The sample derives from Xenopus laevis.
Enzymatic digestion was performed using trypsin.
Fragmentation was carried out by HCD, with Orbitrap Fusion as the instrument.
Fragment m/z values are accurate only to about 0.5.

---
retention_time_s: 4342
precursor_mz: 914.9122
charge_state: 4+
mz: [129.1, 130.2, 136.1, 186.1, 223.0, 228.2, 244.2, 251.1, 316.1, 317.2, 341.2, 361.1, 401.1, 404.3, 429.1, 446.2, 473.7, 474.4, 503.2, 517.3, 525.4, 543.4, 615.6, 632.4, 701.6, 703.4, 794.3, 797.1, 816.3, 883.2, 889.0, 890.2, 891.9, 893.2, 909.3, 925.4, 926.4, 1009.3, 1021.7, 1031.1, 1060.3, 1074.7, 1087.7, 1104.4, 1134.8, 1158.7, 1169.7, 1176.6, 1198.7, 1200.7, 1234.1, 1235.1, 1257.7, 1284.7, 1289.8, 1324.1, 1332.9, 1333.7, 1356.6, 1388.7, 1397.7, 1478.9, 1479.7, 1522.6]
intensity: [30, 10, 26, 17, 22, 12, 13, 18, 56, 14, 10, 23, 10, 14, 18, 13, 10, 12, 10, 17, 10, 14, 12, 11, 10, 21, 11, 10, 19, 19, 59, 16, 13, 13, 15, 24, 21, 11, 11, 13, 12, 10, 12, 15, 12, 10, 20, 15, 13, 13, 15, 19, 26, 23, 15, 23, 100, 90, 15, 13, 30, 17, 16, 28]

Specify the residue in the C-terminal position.
Lysine, symbol K.

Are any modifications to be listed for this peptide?
No modification to report.

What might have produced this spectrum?
SDIINASYEPTEEECEWKVDEEEDIADLKEK - 99%

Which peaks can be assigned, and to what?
{"129.1": "y(1)-H2O", "136.1": "imm(Y)", "316.1": "b(3)", "404.3": "y(3)", "429.1": "b(4)", "517.3": "y(4)", "543.4": "b(5)", "632.4": "y(5)", "703.4": "y(6)", "816.3": "y(7)", "889.0": "y(22)³⁺", "1031.1": "y(17)-H2O²⁺", "1104.4": "y(18)²⁺", "1332.9": "y(22)²⁺", "1478.9": "y(24)²⁺", "1522.6": "y(25)²⁺"}

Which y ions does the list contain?
y3, y4, y5, y6, y7, y18, y22, y24 and y25.